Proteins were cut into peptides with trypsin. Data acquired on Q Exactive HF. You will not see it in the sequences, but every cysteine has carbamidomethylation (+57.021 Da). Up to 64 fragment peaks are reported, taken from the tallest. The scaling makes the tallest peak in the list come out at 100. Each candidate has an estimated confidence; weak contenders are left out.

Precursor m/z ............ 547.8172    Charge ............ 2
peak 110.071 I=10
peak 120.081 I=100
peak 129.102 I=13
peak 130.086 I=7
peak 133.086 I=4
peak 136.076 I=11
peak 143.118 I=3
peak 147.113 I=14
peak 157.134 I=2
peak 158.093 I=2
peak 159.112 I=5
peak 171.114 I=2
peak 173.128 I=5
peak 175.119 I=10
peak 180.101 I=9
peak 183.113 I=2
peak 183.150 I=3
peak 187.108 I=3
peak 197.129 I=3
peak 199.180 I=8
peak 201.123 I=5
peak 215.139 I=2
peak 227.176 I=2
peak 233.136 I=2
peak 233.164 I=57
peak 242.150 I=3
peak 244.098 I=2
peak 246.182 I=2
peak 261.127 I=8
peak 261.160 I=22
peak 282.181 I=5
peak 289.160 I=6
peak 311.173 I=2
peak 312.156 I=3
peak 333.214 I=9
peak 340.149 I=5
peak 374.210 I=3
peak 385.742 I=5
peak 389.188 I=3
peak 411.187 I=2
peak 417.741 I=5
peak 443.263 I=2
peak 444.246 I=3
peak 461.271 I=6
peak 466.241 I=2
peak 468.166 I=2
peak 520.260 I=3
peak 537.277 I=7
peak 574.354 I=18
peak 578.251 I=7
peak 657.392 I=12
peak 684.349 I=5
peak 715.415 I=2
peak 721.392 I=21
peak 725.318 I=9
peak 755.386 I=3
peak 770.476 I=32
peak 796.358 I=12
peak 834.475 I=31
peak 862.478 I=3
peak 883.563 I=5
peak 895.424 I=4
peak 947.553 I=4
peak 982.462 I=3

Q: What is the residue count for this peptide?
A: It has 9 residues.

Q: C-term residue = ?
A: Lysine (K).

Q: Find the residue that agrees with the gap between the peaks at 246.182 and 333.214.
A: The difference is 87.032, which corresponds to serine (S), residue mass 87.032.

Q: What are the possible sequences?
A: FLLM[Oxidation]LQSVK (0.99)

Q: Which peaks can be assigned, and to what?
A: 147.11 y1 +K, 246.18 y2 +V, 333.21 y3 +S, 461.27 y4 +Q, 574.35 y5 +L, 721.39 y6 +M[Oxidation], 834.48 y7 +L, 417.74 y7^2, 947.55 y8 +L, 261.16 b2 +FL, 129.10 y1-H2O, 130.09 y1-NH3, 443.26 y4-H2O, 444.25 y4-NH3, 657.39 y6-CH4SO, 770.48 y7-CH4SO, 385.74 y7-CH4SO^2, 883.56 y8-CH4SO, 233.16 a2, 159.11 int SV-CO, 187.11 int SV, 199.18 int LL-CO, 227.18 int LL, 242.15 int LQ, 261.13 int LM[Oxidation], 374.21 int LLM[Oxidation], 389.19 int M[Oxidation]LQ, 120.08 Imm-F

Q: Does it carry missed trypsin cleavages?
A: None present.

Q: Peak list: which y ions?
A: y1, y2, y3, y4, y5, y6, y7 and y8.

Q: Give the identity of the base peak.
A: m/z 120.081 is labelled Imm-F, which refers to the immonium ion of phenylalanine.